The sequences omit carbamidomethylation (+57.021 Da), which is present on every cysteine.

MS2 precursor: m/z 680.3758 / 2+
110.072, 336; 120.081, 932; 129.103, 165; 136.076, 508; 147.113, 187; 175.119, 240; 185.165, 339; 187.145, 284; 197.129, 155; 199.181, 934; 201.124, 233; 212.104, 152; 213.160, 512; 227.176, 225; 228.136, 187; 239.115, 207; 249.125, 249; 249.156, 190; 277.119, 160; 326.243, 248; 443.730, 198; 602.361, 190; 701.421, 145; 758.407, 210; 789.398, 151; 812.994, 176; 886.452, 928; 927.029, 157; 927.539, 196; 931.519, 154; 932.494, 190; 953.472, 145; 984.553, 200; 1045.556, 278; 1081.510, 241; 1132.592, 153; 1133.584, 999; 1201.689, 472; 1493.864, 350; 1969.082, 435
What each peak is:
175.119	y1
602.361	y5
931.519	y8
1133.584	y10
227.176	b2
886.452	b8
199.181	a2
Candidate: LIN(deam)SSEIQSVLR, probability 0.55; alternatively none of these, probability 0.45
Neutral mass: 1358.737 Da

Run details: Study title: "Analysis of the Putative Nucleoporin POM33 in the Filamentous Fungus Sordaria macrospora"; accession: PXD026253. Sample: Sordaria macrospora. Sample conditions: material: mycelium; medium: biomalt maize medium (BMM), liquid; time: 3 days growth; extract: anti-TagRFP-T pulldown, in-gel tryptic digest. The digestion used trypsin. The spectra were recorded on Q Exactive HF. Where isotope peaks gave a fragment's charge, it was converted to its singly charged m/z.